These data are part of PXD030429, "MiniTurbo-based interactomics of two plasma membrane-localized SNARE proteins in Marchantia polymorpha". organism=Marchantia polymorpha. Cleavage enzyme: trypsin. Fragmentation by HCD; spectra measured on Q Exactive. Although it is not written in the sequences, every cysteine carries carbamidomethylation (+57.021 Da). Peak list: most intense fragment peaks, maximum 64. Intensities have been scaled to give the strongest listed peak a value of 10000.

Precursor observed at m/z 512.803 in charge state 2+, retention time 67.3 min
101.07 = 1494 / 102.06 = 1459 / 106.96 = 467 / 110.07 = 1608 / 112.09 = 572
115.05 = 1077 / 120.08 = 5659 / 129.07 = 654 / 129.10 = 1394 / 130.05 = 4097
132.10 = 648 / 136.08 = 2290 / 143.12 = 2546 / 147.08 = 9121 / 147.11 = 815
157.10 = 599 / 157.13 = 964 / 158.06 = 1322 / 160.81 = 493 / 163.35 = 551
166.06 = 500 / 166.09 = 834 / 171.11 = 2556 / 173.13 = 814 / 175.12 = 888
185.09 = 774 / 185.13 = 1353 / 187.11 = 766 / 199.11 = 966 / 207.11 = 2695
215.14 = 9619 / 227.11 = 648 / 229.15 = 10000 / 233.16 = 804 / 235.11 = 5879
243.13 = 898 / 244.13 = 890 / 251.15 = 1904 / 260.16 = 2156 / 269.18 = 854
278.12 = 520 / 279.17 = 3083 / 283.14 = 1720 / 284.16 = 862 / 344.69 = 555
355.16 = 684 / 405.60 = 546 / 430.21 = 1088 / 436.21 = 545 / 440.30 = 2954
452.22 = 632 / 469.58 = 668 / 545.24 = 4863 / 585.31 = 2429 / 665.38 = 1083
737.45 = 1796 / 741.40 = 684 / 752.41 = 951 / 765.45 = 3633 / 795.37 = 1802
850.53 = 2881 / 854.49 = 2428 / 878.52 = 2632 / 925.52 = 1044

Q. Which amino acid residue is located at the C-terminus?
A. The residue is glutamine (Q).

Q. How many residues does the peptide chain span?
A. Residue count: 9.

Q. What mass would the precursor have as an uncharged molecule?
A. From (m/z − 1.00728) × 2 we get 1023.591 Da.

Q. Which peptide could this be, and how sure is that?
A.
  VALRPPMLQ	99%

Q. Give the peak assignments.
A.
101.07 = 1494 [immonium Q] / 102.06 = 1459 [unknown] / 106.96 = 467 [unknown] / 110.07 = 1608 [unknown] / 112.09 = 572 [immonium R-NH3]
115.05 = 1077 [unknown] / 120.08 = 5659 [unknown] / 129.07 = 654 [y(1)-H2O] / 129.10 = 1394 [unknown] / 130.05 = 4097 [y(1)-NH3]
132.10 = 648 [unknown] / 136.08 = 2290 [unknown] / 143.12 = 2546 [a(2)] / 147.08 = 9121 [y(1)] / 147.11 = 815 [unknown]
157.10 = 599 [unknown] / 157.13 = 964 [unknown] / 158.06 = 1322 [unknown] / 160.81 = 493 [unknown] / 163.35 = 551 [unknown]
166.06 = 500 [unknown] / 166.09 = 834 [unknown] / 171.11 = 2556 [b(2)] / 173.13 = 814 [unknown] / 175.12 = 888 [unknown]
185.09 = 774 [unknown] / 185.13 = 1353 [unknown] / 187.11 = 766 [unknown] / 199.11 = 966 [unknown] / 207.11 = 2695 [unknown]
215.14 = 9619 [unknown] / 227.11 = 648 [unknown] / 229.15 = 10000 [unknown] / 233.16 = 804 [unknown] / 235.11 = 5879 [unknown]
243.13 = 898 [y(2)-NH3] / 244.13 = 890 [unknown] / 251.15 = 1904 [unknown] / 260.16 = 2156 [y(2)] / 269.18 = 854 [b(5)++]
278.12 = 520 [unknown] / 279.17 = 3083 [unknown] / 283.14 = 1720 [unknown] / 284.16 = 862 [unknown] / 344.69 = 555 [unknown]
355.16 = 684 [unknown] / 405.60 = 546 [unknown] / 430.21 = 1088 [unknown] / 436.21 = 545 [unknown] / 440.30 = 2954 [b(4)]
452.22 = 632 [unknown] / 469.58 = 668 [unknown] / 545.24 = 4863 [unknown] / 585.31 = 2429 [y(5)] / 665.38 = 1083 [unknown]
737.45 = 1796 [a(7)] / 741.40 = 684 [y(6)] / 752.41 = 951 [unknown] / 765.45 = 3633 [b(7)] / 795.37 = 1802 [unknown]
850.53 = 2881 [a(8)] / 854.49 = 2428 [y(7)] / 878.52 = 2632 [b(8)] / 925.52 = 1044 [y(8)]

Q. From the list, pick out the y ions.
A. y1, y2, y5, y6, y7 and y8.

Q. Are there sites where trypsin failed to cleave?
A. None present.

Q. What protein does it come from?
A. Uncharacterized protein (AXG93_4324s1290, A0A176W1P3), residues 791 to 799.